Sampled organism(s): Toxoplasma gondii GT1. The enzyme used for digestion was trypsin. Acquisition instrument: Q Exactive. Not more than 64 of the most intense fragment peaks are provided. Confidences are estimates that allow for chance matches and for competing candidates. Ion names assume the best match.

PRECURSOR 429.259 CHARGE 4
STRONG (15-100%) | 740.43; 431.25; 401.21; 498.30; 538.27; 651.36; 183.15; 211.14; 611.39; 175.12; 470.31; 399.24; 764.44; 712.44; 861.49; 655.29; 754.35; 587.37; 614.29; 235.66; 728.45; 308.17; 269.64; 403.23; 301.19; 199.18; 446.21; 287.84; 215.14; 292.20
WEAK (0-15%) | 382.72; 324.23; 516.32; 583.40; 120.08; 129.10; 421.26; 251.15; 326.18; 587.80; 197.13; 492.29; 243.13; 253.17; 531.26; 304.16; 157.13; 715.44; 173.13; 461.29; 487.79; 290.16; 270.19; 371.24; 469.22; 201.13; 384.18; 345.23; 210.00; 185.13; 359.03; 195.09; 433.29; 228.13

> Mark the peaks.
{"175.12": "y1", "183.15": "int. LP-28", "211.14": "int. LP", "215.14": "int. LE-28", "243.13": "int. LE", "251.15": "int. LH", "253.17": "b2-17", "269.64": "y4^2+", "270.19": "b2", "287.84": "y7^3+", "304.16": "y2", "324.23": "int. LPL", "326.18": "y5^2+", "371.24": "a3", "382.72": "y6^2+", "384.18": "y3-17", "399.24": "b3", "401.21": "y3", "431.25": "y7^2+", "461.29": "int. PLLH", "470.31": "a4", "487.79": "y8^2+", "498.30": "b4", "538.27": "y4", "583.40": "a5", "611.39": "b5", "651.36": "y5", "712.44": "a6", "740.43": "b6", "764.44": "y6", "861.49": "y7"}

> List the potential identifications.
LREVLELPLLHPER (confidence 99%)

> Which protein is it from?
Putative 26S proteasome regulatory subunit 7 (TGGT1_277500, S7WFK2), residues 227 to 240.

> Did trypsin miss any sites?
After R2; 1 in total.

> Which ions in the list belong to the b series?
b2, b3, b4, b5 and b6.

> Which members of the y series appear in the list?
y1, y2, y3, y4, y5, y6, y7 and y8.